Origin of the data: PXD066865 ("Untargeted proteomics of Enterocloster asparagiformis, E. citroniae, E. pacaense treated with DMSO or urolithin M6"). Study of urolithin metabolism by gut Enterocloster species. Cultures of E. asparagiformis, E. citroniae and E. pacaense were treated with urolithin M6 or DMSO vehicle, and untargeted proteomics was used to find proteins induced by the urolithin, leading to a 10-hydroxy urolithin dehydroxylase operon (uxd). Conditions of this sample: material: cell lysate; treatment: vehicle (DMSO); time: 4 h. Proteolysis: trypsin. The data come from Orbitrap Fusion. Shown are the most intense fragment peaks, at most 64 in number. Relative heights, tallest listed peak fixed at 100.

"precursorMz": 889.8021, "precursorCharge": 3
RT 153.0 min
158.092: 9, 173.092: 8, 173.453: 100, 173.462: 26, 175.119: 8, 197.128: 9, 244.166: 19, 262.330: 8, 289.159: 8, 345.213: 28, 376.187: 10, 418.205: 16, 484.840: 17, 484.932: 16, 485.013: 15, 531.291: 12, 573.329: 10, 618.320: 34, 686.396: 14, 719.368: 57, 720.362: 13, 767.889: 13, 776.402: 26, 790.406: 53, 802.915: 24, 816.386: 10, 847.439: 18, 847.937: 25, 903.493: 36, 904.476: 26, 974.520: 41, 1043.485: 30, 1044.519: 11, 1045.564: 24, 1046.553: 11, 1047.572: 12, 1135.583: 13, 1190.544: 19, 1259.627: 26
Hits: {"NAIETGVHVLTSLDTAAALATSLENR": "90%"}
Modified residues: none
Molecular formula: C113H191N33O41
Precursor error: -1.1 ppm
Explained intensity: 48%
Bond coverage: 11 of 25
Identified fragments: 719.368 (y6) | 790.406 (y7) | 974.520 (y9) | 903.493 (y8) | 618.320 (y5) | 776.402 (b15(2+)) | 847.937 (b17(2+) isotope) | 1045.564 (y10) | 802.915 (b16-H2O(2+)) | 847.439 (b17(2+)) | 418.205 (y3) | 767.889 (b15-NH3(2+)) | 531.291 (y4) | 158.092 (a2) | 289.159 (y2) | 175.119 (y1) | 173.092 (int(TA))